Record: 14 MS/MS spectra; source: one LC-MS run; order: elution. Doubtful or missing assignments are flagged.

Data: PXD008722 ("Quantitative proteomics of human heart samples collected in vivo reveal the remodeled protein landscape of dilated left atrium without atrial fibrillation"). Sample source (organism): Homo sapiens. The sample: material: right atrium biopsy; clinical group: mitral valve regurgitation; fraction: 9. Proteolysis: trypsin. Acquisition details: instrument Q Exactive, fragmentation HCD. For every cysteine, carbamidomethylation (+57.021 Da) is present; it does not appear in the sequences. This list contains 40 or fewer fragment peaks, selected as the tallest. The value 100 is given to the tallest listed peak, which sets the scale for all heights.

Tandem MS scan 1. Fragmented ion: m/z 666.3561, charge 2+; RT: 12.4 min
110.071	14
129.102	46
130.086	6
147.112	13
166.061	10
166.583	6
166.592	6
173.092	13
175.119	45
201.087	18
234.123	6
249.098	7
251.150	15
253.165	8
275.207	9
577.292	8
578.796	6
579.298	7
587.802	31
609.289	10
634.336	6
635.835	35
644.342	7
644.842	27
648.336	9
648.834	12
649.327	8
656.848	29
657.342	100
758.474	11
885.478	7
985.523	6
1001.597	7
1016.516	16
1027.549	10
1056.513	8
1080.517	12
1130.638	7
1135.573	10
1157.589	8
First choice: IRIENMNRER at M+1
Confidence in the match: uncertain
Runners-up: EADDIVNWLKK at M+1 (outside chance)
More than one sequence is compatible with the scan.
Explained peaks (best match):
- y(1), 175.119
- b(2)-NH3, 253.165
- b(9)²⁺, 578.796
- b(9)²⁺ isotope, 579.298
- parent-H2O²⁺, 656.848
- parent-NH3²⁺, 657.342
- b(8), 1027.549

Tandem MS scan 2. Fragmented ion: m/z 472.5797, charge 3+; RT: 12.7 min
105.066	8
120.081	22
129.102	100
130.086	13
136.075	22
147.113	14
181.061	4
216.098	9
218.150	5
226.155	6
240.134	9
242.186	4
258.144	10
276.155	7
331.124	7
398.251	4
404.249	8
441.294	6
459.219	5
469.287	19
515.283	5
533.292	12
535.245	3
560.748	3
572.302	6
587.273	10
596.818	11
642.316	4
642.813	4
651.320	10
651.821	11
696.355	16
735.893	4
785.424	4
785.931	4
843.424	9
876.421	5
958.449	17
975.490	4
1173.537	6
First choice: IKSQDFYEKEK at M+1
Confidence in the match: secure
Runners-up: n/a
Explained peaks:
- immonium F, 120.081
- y(1)-H2O, 129.102
- y(1)-NH3, 130.086
- immonium Y, 136.075
- y(1), 147.113
- int. SQ, 216.098
- b(2), 242.186
- y(2)-H2O, 258.144
- y(2), 276.155
- int. SQD, 331.124
- y(3), 404.249
- int. KSQD, 459.219
- y(4)-H2O, 515.283
- y(4), 533.292
- y(8)-NH3²⁺, 535.245
- b(5), 572.302
- y(9)²⁺, 587.273
- y(10)-H2O²⁺, 642.316
- y(10)-NH3²⁺, 642.813
- y(10)²⁺, 651.320
- y(10)²⁺ isotope, 651.821
- y(5), 696.355
- y(6), 843.424
- y(7), 958.449
- y(9), 1173.537

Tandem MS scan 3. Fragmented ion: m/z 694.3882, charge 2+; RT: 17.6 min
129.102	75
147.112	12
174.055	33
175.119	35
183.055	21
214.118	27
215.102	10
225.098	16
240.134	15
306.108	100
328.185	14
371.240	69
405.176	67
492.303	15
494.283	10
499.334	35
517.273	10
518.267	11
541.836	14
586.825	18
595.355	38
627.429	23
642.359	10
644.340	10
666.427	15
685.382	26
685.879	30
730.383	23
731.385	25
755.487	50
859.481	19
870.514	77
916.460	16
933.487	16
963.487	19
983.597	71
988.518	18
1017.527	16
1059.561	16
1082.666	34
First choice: SW(+31.99)VIDQKKPVR
Confidence in the match: probable
Runners-up: n/a
Explained peaks:
- y(1), 175.119
- b(2), 306.108
- int. VID, 328.185
- y(3), 371.240
- b(3), 405.176
- y(8)²⁺, 492.303
- y(4), 499.334
- y(9)²⁺, 541.836
- y(5), 627.429
- y(10)-NH3²⁺, 642.359
- parent-H2O²⁺, 685.382
- parent-NH3²⁺, 685.879
- y(6), 755.487
- y(7), 870.514
- y(8), 983.597
- b(8), 1017.527
- y(9), 1082.666

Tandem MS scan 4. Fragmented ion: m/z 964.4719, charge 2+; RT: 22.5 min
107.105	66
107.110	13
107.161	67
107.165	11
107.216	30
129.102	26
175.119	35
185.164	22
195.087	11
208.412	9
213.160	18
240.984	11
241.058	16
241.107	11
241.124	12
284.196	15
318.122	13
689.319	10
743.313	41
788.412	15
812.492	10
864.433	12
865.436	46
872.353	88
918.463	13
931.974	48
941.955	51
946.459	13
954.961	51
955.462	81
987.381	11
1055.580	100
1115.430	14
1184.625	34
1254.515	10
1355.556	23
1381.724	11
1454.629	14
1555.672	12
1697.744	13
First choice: LVAATVTRQDEGTYSCR at M+1
Confidence in the match: probable
Runners-up: n/a
Explained peaks:
- y(1), 175.119
- a(2), 185.164
- b(2), 213.160
- b(3), 284.196
- y(2)-NH3, 318.122
- y(6), 743.313
- b(8), 812.492
- y(7), 872.353
- parent-H2O²⁺, 954.961
- parent-NH3²⁺, 955.462
- y(8), 987.381
- b(10), 1055.580
- y(9), 1115.430
- b(11), 1184.625
- y(10)-NH3, 1254.515
- y(11)-NH3, 1355.556
- y(12)-NH3, 1454.629
- y(13)-NH3, 1555.672
- y(15)-NH3, 1697.744

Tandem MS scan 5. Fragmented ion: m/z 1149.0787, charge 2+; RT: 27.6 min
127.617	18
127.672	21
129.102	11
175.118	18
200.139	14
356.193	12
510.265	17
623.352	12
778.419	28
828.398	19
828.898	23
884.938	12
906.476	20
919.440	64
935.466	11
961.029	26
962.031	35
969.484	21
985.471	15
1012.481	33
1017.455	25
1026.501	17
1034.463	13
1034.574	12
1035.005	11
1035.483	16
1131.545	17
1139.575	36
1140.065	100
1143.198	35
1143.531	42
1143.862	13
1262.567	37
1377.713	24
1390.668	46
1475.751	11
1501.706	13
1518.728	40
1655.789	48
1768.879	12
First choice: NIQATLHQKDLDCQQLQSR at M+1
Confidence in the match: secure
Runners-up: n/a
Explained peaks:
- y(1), 175.118
- a(2), 200.139
- b(3), 356.193
- b(5)-H2O, 510.265
- b(6)-H2O, 623.352
- b(7), 778.419
- y(13)²⁺, 828.398
- y(13)²⁺ isotope, 828.898
- y(14)²⁺, 884.938
- b(8), 906.476
- y(7), 919.440
- y(15)²⁺, 935.466
- y(17)-NH3²⁺, 1026.501
- y(8), 1034.463
- b(9), 1034.574
- y(17)²⁺, 1035.005
- parent-H2O²⁺, 1139.575
- parent-NH3²⁺, 1140.065
- y(10), 1262.567
- b(12), 1377.713
- y(11), 1390.668
- y(12)-NH3, 1501.706
- y(12), 1518.728
- y(13), 1655.789
- y(14), 1768.879

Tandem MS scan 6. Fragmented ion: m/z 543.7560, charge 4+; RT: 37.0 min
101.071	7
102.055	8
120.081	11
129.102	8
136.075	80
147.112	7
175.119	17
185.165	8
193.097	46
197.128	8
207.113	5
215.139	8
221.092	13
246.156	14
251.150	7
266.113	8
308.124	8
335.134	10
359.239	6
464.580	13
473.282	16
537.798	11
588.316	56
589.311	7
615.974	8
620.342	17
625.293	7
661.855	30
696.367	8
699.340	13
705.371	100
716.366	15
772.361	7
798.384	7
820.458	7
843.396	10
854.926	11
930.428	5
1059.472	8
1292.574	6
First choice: ELEDRFASEASGYQDNIAR at M+1
Confidence in the match: probable
Runners-up: n/a
Explained peaks:
- immonium Q, 101.071
- a(1), 102.055
- immonium F, 120.081
- immonium Y, 136.075
- y(1), 175.119
- int. GY-CO, 193.097
- a(2), 215.139
- int. GY, 221.092
- y(2), 246.156
- int. SGY, 308.124
- y(3), 359.239
- y(4), 473.282
- b(5)-H2O, 625.293
- y(6)-NH3, 699.340
- y(6), 716.366
- b(6)-H2O, 772.361
- b(7)-H2O, 843.396
- b(8)-H2O, 930.428
- b(9)-H2O, 1059.472
- b(12), 1292.574

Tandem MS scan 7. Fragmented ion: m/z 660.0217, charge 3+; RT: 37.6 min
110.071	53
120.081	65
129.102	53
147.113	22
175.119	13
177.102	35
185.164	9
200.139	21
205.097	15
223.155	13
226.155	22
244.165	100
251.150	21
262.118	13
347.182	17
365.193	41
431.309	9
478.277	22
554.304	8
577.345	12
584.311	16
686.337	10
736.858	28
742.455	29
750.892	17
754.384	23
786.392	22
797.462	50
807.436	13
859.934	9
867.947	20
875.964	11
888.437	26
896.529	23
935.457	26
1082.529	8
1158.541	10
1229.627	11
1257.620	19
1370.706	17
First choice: NLHLVENDFVGGRSPVPK
Confidence in the match: secure
Runners-up: n/a
Explained peaks:
- immonium H, 110.071
- immonium F, 120.081
- y(1)-H2O, 129.102
- y(1), 147.113
- a(2), 200.139
- int. LH-CO, 223.155
- y(2)-H2O, 226.155
- y(2), 244.165
- int. LH, 251.150
- b(3)-H2O, 347.182
- b(3), 365.193
- b(4), 478.277
- b(5), 577.345
- y(16)³⁺, 584.311
- y(14)²⁺, 750.892
- y(8), 797.462
- y(15)²⁺, 807.436
- b(16)²⁺, 867.947
- y(16)²⁺, 875.964
- y(9), 896.529
- b(8), 935.457
- b(9), 1082.529

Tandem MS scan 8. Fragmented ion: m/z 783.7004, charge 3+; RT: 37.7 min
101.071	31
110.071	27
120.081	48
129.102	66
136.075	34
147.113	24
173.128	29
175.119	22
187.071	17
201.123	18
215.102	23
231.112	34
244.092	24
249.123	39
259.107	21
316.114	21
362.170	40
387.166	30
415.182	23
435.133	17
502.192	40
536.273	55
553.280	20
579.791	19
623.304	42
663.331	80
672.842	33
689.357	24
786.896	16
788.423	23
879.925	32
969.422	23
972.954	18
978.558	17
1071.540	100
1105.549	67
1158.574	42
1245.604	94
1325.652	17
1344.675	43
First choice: EFQDAGEQ(+0.98)VVSSPADVAEKADR
Confidence in the match: probable
Runners-up: n/a
Explained peaks:
- immonium Q, 101.071
- immonium F, 120.081
- y(1), 175.119
- int. DA, 187.071
- int. DV, 215.102
- int. QD, 244.092
- a(2), 249.123
- b(2)-H2O, 259.107
- int. GEQ(+0.98), 316.114
- b(3)-H2O, 387.166
- int. GEQ(+0.98)V, 415.182
- b(4)-H2O, 502.192
- y(10)²⁺, 536.273
- y(11)²⁺, 579.791
- y(12)²⁺, 623.304
- y(13)²⁺, 672.842
- y(6), 689.357
- y(15)²⁺, 786.896
- y(7), 788.423
- y(17)²⁺, 879.925
- y(19)²⁺, 972.954
- y(10), 1071.540
- y(11), 1158.574
- y(12), 1245.604
- y(13), 1344.675

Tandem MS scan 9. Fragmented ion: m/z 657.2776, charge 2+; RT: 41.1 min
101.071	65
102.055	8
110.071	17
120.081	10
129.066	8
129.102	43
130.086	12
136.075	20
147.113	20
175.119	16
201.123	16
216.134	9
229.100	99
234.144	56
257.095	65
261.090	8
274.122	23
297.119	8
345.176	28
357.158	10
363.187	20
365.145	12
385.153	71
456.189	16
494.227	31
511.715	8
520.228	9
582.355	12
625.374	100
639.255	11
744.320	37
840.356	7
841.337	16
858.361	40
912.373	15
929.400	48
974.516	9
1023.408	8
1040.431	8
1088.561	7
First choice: CLQ(-17.03)ANSYMESK
Confidence in the match: favoured
Runners-up: n/a
Explained peaks:
- immonium E, 102.055
- y(1)-H2O, 129.102
- y(1)-NH3, 130.086
- immonium Y, 136.075
- y(1), 147.113
- y(2)-H2O, 216.134
- y(2), 234.144
- int. ME, 261.090
- b(2), 274.122
- int. Q(-17.03)AN, 297.119
- y(3)-H2O, 345.176
- a(3), 357.158
- y(3), 363.187
- int. NSY, 365.145
- b(3), 385.153
- b(4), 456.189
- y(4), 494.227
- y(9)-H2O²⁺, 511.715
- b(6)-H2O, 639.255
- y(6), 744.320
- y(7)-H2O, 840.356
- y(7)-NH3, 841.337
- y(7), 858.361
- y(8)-NH3, 912.373
- y(8), 929.400
- y(9)-NH3, 1023.408
- y(9), 1040.431

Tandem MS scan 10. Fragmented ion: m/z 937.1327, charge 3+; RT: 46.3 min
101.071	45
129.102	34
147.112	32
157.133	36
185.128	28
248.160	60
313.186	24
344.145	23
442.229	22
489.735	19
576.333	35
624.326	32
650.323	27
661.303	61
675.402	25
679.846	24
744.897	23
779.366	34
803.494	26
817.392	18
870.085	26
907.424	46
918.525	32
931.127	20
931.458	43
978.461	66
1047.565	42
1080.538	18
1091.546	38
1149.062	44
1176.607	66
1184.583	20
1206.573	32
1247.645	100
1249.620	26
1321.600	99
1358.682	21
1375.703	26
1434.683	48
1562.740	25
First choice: ALQEAHQ(+0.98)QALDDLQAEEDKVNTLTK
Confidence in the match: probable
Runners-up: n/a
Explained peaks:
- immonium Q, 101.071
- y(1)-H2O, 129.102
- y(1), 147.112
- a(2), 157.133
- b(2), 185.128
- y(2), 248.160
- b(3), 313.186
- int. LDD, 344.145
- b(4), 442.229
- b(9)²⁺, 489.735
- y(5), 576.333
- y(11)²⁺, 624.326
- b(6), 650.323
- b(12)²⁺, 661.303
- y(6), 675.402
- y(12)-NH3²⁺, 679.846
- y(13)²⁺, 744.897
- b(7), 779.366
- y(7), 803.494
- b(15)²⁺, 817.392
- b(8), 907.424
- y(8), 918.525
- parent-H2O³⁺, 931.127
- parent-NH3³⁺, 931.458
- b(9), 978.461
- y(9), 1047.565
- y(19)²⁺, 1080.538
- b(10), 1091.546
- y(20)²⁺, 1149.062
- y(10), 1176.607
- y(21)²⁺, 1184.583
- b(11), 1206.573
- y(11), 1247.645
- b(12), 1321.600
- y(12)-NH3, 1358.682
- y(12), 1375.703
- b(13), 1434.683
- b(14), 1562.740

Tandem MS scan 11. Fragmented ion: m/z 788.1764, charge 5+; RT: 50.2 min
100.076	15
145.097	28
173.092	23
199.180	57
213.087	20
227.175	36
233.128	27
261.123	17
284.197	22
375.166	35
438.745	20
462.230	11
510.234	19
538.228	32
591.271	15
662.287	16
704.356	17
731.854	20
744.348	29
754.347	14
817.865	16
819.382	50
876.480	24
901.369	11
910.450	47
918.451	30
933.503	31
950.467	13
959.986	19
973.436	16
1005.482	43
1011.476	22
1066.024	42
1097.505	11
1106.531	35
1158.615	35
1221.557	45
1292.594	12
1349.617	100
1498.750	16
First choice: ATPYNYPVPVRDDGNM(+15.99)PDVPSHPQDPQGPSLEW(+3.99)LK
Confidence in the match: outside chance
Runners-up: n/a
Explained peaks:
- a(2), 145.097
- b(2), 173.092
- int. PYN, 375.166
- y(7)²⁺, 438.745
- int. PYNY, 538.228
- int. PSHPQD, 662.287
- y(7), 876.480
- y(16)²⁺, 910.450
- y(8), 933.503
- y(17)²⁺, 959.986
- y(19)²⁺, 1066.024
- y(10), 1158.615
- y(13), 1498.750

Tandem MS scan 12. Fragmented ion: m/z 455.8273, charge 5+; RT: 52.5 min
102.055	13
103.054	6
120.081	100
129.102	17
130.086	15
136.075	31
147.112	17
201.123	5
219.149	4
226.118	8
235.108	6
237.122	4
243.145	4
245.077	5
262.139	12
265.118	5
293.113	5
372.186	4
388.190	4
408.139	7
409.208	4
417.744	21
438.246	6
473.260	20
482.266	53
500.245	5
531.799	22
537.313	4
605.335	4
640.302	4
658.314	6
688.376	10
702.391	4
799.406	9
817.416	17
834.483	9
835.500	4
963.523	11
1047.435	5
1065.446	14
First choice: NKEQGTYEDFVEGLRVFDK at M+1
Confidence in the match: secure
Runners-up: n/a
Explained peaks:
- immonium E, 102.055
- immonium F, 120.081
- y(1)-H2O, 129.102
- y(1)-NH3, 130.086
- immonium Y, 136.075
- y(1), 147.112
- b(2)-NH3, 226.118
- int. TY-CO, 237.122
- b(2), 243.145
- int. ED, 245.077
- y(2), 262.139
- int. TY, 265.118
- int. YE, 293.113
- b(3), 372.186
- int. YED, 408.139
- y(3), 409.208
- y(7)²⁺, 417.744
- y(8)-H2O²⁺, 473.260
- y(8)²⁺, 482.266
- b(4), 500.245
- y(9)²⁺, 531.799
- y(10)²⁺, 605.335
- b(6)-H2O, 640.302
- b(6), 658.314
- y(7), 834.483
- y(8), 963.523
- b(9)-H2O, 1047.435
- b(9), 1065.446

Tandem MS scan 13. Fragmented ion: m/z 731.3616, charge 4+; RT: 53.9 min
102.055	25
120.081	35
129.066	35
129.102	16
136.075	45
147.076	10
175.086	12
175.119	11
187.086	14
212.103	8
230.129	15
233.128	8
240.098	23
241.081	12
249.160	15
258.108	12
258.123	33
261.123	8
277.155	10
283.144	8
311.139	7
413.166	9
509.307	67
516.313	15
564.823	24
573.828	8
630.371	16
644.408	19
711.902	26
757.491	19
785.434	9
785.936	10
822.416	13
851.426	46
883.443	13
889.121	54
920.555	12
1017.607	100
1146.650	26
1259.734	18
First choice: EQW(+15.99)TKYEEENFYLEPYLKEVIR
Confidence in the match: favoured
Runners-up: n/a
Explained peaks:
- a(1), 102.055
- immonium F, 120.081
- immonium Y, 136.075
- y(1), 175.119
- int. PY-CO, 233.128
- b(2)-H2O, 240.098
- b(2)-NH3, 241.081
- int. YL-CO, 249.160
- b(2), 258.108
- int. PY, 261.123
- int. YL, 277.155
- int. FY-CO, 283.144
- int. FY, 311.139
- y(8)²⁺, 509.307
- y(4), 516.313
- y(9)-H2O²⁺, 564.823
- y(9)²⁺, 573.828
- y(10)²⁺, 630.371
- y(5), 644.408
- y(11)²⁺, 711.902
- y(6), 757.491
- y(12)²⁺, 785.434
- y(12)²⁺ isotope, 785.936
- y(7), 920.555
- y(8), 1017.607
- y(9), 1146.650
- y(10), 1259.734

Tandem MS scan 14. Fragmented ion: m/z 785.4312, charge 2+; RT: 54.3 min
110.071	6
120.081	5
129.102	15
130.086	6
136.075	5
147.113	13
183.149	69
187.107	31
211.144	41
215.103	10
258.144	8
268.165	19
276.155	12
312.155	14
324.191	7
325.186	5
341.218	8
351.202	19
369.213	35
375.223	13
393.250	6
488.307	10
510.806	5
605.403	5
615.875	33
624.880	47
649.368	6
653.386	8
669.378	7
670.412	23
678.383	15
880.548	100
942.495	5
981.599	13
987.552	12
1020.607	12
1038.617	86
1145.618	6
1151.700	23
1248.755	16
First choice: DVPLGTP(+15.99)LCIIVEK
Confidence in the match: favoured
Runners-up: n/a
Explained peaks:
- y(1)-H2O, 129.102
- y(1)-NH3, 130.086
- y(1), 147.113
- a(2), 187.107
- b(2), 215.103
- y(2)-H2O, 258.144
- int. PLG, 268.165
- y(2), 276.155
- b(3), 312.155
- int. PLGT, 369.213
- y(3), 375.223
- y(4), 488.307
- y(12)-H2O²⁺, 669.378
- y(12)²⁺, 678.383
- y(8), 987.552
- y(10), 1145.618